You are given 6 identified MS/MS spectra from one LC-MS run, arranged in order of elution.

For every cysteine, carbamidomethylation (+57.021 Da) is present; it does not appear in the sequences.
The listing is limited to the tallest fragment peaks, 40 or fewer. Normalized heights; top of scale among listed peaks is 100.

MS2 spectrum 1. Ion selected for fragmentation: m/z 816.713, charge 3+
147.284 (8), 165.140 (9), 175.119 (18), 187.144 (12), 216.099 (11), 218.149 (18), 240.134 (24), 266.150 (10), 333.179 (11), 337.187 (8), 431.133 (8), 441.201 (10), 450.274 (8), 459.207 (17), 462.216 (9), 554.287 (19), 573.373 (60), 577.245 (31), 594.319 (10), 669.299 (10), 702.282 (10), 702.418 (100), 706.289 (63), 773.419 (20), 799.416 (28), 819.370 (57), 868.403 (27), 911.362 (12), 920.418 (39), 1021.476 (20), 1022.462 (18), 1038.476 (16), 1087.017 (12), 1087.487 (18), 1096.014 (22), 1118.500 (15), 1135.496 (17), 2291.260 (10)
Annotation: int(TN) at 216.099, y2 at 218.149, b3-H2O at 240.134, int(PPA) at 266.150, y3 at 333.179, b4-H2O at 337.187, int(TIED) at 459.207, y4 at 462.216, y5 at 577.245, b7 at 594.319, y6 at 706.289, y7 at 819.370, y8 at 920.418, y9 at 1021.476, y20-H2O^2 at 1038.476, y21-NH3^2 at 1087.487, y21^2 at 1096.014, y10-NH3 at 1118.500, y10 at 1135.496
Hits:
- GSLPPAALESSDSTNTTIEDEDAK: 90%
Theoretical neutral mass: 2447.1187 Da
Intensity explained: 51%
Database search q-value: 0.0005
Source protein: calcium/calmodulin-dependent protein kinase (Camk2b, A0A8I5ZX82)

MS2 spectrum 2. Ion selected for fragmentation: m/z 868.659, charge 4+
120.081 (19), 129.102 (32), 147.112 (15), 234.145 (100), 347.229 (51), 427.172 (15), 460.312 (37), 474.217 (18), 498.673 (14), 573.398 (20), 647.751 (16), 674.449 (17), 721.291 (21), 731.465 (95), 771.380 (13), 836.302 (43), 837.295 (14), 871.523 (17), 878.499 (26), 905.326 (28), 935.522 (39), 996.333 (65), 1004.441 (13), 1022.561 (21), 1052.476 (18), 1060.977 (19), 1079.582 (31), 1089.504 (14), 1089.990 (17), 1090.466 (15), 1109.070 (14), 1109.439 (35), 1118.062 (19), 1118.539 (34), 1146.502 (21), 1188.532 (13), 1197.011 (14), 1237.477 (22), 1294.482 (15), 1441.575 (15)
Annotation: immonium F at 120.081, y1-H2O at 129.102, y1 at 147.112, y2 at 234.145, y3 at 347.229, y4 at 460.312, b4 at 474.217, b8^2 at 498.673, y5 at 573.398, b11^2 at 647.751, y6 at 674.449, b6 at 721.291, y7 at 731.465, b7 at 836.302, y9-CH4SO at 871.523, y8 at 878.499, y9 at 935.522, b8 at 996.333, b17^2 at 1004.441, y10 at 1022.561, b18-NH3^2 at 1052.476, b18^2 at 1060.977, y11 at 1079.582, b19^2 at 1089.504, y23-H2O^2 at 1109.070, b9 at 1109.439, y23^2 at 1118.062, b21^2 at 1146.502, b22-NH3^2 at 1188.532, b22^2 at 1197.011, b10 at 1237.477, b11 at 1294.482, b12 at 1441.575
Hits:
- KESESCDCLQGFQLTHSLGGGTGSGM[+15.9949]GTLLISK: 99%
Theoretical neutral mass: 3470.6116 Da
Intensity explained: 87%
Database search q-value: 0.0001

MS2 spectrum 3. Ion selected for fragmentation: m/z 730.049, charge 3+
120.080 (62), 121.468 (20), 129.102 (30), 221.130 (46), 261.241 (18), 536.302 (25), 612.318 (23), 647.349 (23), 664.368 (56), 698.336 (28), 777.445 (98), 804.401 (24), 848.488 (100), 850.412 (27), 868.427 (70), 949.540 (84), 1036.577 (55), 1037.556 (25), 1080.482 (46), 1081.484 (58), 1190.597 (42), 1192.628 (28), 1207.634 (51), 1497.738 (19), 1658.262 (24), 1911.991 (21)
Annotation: immonium F at 120.080, y1-H2O at 129.102, y4 at 536.302, y5-NH3 at 647.349, y5 at 664.368, y6 at 777.445, y7 at 848.488, b8-H2O at 850.412, b8 at 868.427, y8 at 949.540, y9 at 1036.577, y11-NH3 at 1190.597, y11 at 1207.634
Hits:
- GLKM[+15.9949]SSTFIGNSTAIQELFK: 90%
Theoretical neutral mass: 2187.1246 Da
Intensity explained: 66%
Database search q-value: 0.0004

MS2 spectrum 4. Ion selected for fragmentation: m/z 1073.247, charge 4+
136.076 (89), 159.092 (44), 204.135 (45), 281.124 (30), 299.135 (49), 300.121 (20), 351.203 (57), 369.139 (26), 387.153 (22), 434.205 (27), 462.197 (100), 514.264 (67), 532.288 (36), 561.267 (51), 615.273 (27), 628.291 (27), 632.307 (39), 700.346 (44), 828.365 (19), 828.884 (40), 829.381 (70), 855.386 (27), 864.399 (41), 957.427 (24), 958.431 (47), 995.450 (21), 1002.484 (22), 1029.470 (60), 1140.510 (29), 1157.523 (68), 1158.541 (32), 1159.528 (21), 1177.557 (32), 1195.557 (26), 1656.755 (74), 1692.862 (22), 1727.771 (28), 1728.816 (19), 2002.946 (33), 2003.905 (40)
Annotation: immonium Y at 136.076, immonium W at 159.092, y2 at 204.135, int(PSN-H2O) at 281.124, int(PSN) at 299.135, int(PSD) at 300.121, y3 at 351.203, int(PSDS) at 387.153, int(PSNY) at 462.197, y4 at 514.264, int(PSNYV) at 561.267, int(PSDSIQ) at 628.291, int(PSNYVA) at 632.307, y5 at 700.346, y14^2 at 828.884, y6 at 829.381, b16-NH3^2 at 855.386, y15^2 at 864.399, y7 at 958.431, b8 at 995.450, y8 at 1029.470, y9-NH3 at 1140.510, y9 at 1157.523, b10-H2O at 1177.557, b10 at 1195.557, y14 at 1656.755, y15 at 1727.771, b18 at 2002.946
Hits:
- EGDWWLAHSLSTGQTGYIPSNYVAPSDSIQAEEWYFGK: 90%
Theoretical neutral mass: 4288.9654 Da
Intensity explained: 80%
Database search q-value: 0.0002
Source protein: Proto-oncogene tyrosine-protein kinase Src (Src, Q9WUD9)

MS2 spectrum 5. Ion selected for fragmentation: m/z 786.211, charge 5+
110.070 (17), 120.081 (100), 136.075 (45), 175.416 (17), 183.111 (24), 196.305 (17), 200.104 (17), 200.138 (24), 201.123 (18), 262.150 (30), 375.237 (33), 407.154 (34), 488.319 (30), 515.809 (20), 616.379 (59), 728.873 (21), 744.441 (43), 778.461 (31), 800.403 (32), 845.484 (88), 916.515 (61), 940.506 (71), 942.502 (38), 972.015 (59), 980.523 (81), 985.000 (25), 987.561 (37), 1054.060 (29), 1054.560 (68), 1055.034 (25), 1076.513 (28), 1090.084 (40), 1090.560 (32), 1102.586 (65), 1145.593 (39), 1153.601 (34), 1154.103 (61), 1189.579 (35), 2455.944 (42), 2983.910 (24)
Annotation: immonium F at 120.081, immonium Y at 136.075, int(LS-H2O) at 183.111, int(AQ) at 200.104, a2 at 200.138, int(LS) at 201.123, y2 at 262.150, y3 at 375.237, int(FGSD) at 407.154, y4 at 488.319, y5 at 616.379, y14-H2O^2 at 728.873, y6 at 744.441, y7 at 845.484, y8 at 916.515, b18-NH3^2 at 972.015, b18^2 at 980.523, y9 at 987.561, b19^2 at 1054.060, b10-NH3 at 1054.560, y10 at 1102.586, b21^2 at 1153.601, b21^2 13C at 1154.103
Hits:
- QVAGTMKLELAQYREVAAFAQFGSDLDAATQQLLSR: 90%
Theoretical neutral mass: 3925.9996 Da
Intensity explained: 67%
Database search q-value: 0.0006

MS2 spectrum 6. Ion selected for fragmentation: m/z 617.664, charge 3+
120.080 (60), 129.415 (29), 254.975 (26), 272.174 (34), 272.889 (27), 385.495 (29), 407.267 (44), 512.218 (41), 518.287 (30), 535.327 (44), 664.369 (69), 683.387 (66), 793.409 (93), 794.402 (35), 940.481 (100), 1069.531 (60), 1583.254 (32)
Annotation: immonium F at 120.080, a2 at 272.174, y3 at 407.267, y4 at 535.327, y5 at 664.369, b7 at 683.387, y6 at 793.409, y7 at 940.481, y8 at 1069.531
Hits:
- WLLAAAGVEFEEQFLK: 90%
Theoretical neutral mass: 1849.9614 Da
Intensity explained: 70%
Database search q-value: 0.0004
Source protein: Glutathione S-transferase alpha-3 (Gsta3, P04904)

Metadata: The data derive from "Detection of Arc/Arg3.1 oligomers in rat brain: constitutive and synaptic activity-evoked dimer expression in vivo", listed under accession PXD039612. The biological material was derived from Rattus norvegicus. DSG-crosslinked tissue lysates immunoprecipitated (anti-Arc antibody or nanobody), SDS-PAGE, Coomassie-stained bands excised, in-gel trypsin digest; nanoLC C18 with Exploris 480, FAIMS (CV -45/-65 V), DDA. Protease for the digest: trypsin. Acquisition: HCD on Orbitrap Exploris 480.